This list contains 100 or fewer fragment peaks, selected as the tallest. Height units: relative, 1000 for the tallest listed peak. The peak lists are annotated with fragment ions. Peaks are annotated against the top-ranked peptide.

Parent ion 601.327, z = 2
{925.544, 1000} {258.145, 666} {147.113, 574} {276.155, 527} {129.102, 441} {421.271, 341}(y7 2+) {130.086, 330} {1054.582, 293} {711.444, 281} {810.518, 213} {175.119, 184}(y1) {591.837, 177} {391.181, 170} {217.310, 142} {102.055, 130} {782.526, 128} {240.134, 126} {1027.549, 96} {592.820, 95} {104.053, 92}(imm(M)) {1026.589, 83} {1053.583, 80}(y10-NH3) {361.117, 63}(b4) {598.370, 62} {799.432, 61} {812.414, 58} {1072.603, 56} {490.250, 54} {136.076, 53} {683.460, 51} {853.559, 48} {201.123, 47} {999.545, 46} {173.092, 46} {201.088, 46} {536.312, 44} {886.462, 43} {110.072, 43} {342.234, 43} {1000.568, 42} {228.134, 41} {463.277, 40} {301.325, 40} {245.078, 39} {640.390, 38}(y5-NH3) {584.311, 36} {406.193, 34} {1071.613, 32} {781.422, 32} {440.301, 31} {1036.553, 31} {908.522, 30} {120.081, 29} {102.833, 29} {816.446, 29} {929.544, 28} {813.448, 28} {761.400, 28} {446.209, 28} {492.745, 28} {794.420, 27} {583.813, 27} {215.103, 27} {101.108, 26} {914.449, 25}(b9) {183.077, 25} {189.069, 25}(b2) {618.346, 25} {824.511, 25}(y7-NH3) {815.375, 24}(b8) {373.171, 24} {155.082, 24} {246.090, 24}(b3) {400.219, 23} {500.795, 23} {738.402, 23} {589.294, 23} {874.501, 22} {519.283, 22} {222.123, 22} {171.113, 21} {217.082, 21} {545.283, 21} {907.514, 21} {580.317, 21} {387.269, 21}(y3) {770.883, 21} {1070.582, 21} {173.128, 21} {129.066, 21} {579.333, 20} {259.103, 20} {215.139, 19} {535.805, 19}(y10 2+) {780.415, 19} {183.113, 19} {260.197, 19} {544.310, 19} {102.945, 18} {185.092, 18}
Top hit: MGGDIANRVLR [90%]
Modifications: none
Formula: C49H88N18O15S
Intensity explained: 11%
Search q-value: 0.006
Taxon: Mus musculus
Measured neutral mass: 1200.639 Da
Order taken from the database: I5-R8
Likely interfering peptide: LGIRSALVDEK [z=2] - y1 147.113, b2 171.113, y2 276.155, y3 391.181, y4 490.250, b6 598.370, y7 761.400, b8 810.518, b9 925.544, b10 1054.582

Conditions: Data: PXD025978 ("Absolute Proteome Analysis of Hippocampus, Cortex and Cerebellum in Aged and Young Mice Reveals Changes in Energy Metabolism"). The sample was prepared from Mus musculus. Recorded for this sample: strain: C57BL/10J; extract: SDS lysate, MED FASP LysC and trypsin digest. Digestion of the proteins employed trypsin. Tandem mass spectra were obtained on Q Exactive HF by means of HCD fragmentation.